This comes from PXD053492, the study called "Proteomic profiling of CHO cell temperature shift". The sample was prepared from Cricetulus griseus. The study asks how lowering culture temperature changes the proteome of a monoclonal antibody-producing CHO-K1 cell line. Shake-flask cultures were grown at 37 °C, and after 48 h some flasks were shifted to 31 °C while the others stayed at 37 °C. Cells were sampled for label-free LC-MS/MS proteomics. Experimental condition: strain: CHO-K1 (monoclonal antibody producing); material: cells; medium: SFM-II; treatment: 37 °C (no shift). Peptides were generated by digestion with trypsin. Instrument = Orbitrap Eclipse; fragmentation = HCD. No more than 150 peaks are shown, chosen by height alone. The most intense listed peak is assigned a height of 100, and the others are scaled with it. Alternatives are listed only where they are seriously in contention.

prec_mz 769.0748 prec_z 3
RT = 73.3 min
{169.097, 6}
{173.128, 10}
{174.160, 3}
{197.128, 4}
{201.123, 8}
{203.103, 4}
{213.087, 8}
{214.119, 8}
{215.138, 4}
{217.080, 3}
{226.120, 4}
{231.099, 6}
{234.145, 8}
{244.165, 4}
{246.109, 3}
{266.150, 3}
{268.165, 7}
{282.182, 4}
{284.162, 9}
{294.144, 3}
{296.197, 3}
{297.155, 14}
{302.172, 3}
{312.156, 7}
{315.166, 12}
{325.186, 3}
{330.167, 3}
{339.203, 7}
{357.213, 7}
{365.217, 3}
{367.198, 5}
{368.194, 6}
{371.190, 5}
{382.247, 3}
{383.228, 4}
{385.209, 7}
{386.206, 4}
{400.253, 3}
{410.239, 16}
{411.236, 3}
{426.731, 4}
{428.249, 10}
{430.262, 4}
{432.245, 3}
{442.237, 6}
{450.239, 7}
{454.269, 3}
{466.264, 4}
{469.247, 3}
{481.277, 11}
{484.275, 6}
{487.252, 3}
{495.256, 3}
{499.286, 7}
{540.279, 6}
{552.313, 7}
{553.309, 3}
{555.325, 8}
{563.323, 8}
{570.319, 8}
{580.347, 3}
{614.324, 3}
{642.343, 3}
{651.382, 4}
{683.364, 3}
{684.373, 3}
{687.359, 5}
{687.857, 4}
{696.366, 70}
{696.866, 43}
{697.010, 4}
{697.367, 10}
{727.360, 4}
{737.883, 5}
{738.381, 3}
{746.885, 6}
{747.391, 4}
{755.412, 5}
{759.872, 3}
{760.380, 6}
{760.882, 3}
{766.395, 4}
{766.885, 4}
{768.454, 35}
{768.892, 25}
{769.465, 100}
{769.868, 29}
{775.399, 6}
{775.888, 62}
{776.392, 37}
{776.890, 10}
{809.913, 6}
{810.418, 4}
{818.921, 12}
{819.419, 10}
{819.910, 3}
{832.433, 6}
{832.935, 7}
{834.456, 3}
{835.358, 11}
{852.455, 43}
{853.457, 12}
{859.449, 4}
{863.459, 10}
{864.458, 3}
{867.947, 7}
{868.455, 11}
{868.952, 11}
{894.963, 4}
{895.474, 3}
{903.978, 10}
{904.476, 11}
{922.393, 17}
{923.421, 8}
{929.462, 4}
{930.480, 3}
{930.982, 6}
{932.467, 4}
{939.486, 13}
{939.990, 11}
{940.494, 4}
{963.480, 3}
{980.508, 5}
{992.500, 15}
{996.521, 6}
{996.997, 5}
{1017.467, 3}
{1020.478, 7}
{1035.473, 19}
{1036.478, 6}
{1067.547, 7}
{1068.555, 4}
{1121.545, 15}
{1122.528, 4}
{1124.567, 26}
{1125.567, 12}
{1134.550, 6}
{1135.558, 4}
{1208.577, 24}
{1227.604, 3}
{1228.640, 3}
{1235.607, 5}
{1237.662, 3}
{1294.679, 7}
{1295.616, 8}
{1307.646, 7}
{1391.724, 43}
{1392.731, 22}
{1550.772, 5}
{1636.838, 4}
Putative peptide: AAATLAAVSGTPGLGSQPAELGTHK
Probability correct: 99%
Alternative assignments: none close
Monoisotopic mass: 2304.2074 Da | Matched intensity: 48% | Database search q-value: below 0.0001 | Protein match: Interferon regulatory factor 2-binding protein 2 isoform X2 (Irf2bp2, A0A9J7FHM3) | Species: Cricetulus griseus | Measured neutral mass: 2304.203 Da
Peak assignments:
- 169.10: int PA
- 197.13: int TL-H2O
- 214.12: b3
- 215.14: int TL
- 226.12: int QP
- 246.11: int SGT
- 268.17: int PGL
- 297.16: b4-H2O
- 315.17: b4
- 325.19: int PGLG
- 357.21: int AATL
- 368.19: y3-NH3
- 371.19: int AELG
- 386.21: int LGSQ
- 400.25: a5
- 410.24: b5-H2O
- 426.73: y8(2+)
- 428.25: b5
- 442.24: y4
- 481.28: b6-H2O
- 499.29: b6
- 540.28: int PGLGSQ
- 552.31: b7-H2O
- 555.33: y5
- 570.32: b7
- 651.38: b8-H2O
- 684.37: y6
- 687.36: y14-H2O(2+)
- 687.86: y14-H2O(2+) M+1
- 696.37: y14(2+)
- 696.87: y14(2+) M+1
- 697.37: y14(2+) M+2
- 737.88: y15-H2O(2+)
- 738.38: y15-H2O(2+) M+1
- 746.89: y15(2+)
- 747.39: y15(2+) M+1
- 755.41: y7
- 766.40: y16-H2O(2+)
- 766.89: y16-NH3(2+)
- 775.40: y16(2+)
- 809.91: y17-H2O(2+)
- 810.42: y17-H2O(2+) M+1
- 818.92: y17(2+)
- 819.42: y17(2+) M+1
- 834.46: y8-H2O
- 852.46: y8
- 853.46: y8 M+1
- 859.45: y18-H2O(2+)
- 868.46: y18(2+)
- 868.95: y18(2+) M+1
- 894.96: y19-H2O(2+)
- 903.98: y19(2+)
- 904.48: y19(2+) M+1
- 930.48: y20-H2O(2+)
- 930.98: y20-NH3(2+)
- 939.49: y20(2+)
- 939.99: y20(2+) M+1
- 940.49: y20(2+) M+2
- 963.48: y9-NH3
- 980.51: y9
- 1067.55: y10
- 1068.56: y10 M+1
- 1124.57: y11
- 1125.57: y11 M+1
- 1237.66: y12
- 1294.68: y13
- 1391.72: y14
- 1392.73: y14 M+1
- 1636.84: y17